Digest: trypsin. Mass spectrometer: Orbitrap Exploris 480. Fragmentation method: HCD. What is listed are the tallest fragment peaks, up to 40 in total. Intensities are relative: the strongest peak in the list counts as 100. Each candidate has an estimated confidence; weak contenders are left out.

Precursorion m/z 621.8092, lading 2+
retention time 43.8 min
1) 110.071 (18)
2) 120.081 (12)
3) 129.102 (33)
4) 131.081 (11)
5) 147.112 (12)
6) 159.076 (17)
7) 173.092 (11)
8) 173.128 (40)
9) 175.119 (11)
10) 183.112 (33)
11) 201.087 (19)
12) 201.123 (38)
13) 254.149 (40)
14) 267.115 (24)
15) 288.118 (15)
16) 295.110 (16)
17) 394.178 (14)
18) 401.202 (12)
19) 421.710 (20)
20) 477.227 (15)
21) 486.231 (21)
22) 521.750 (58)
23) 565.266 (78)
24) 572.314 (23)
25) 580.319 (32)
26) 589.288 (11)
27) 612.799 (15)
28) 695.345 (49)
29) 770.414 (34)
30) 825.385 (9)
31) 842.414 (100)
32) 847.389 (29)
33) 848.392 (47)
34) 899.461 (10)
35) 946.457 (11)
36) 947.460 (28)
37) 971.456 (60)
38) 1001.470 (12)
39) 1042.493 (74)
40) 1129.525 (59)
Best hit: LSAEFDNYRK
Certainty: 99%
Mods: none; Molecular formula: C55H83N15O18; Mass error: -0.2 ppm; Neutral mass: 1241.604 Da
What each peak is: 120.081 = Imm-F, 129.102 = y(1)-H2O, 131.081 = internal SA-CO, 147.112 = y(1), 159.076 = internal SA, 173.092 = internal AE-CO, 173.128 = a(2), 183.112 = b(2)-H2O, 201.087 = internal AE, 201.123 = b(2), 254.149 = b(3)-H2O, 288.118 = internal SAE, 401.202 = b(4), 421.710 = y(6) 2+, 477.227 = y(7)-H2O 2+, 486.231 = y(7) 2+, 521.750 = y(8) 2+, 565.266 = y(9) 2+, 580.319 = y(4), 612.799 = precursor-H2O 2+, 695.345 = y(5), 825.385 = y(6)-NH3, 842.414 = y(6), 971.456 = y(7), 1042.493 = y(8), 1129.525 = y(9)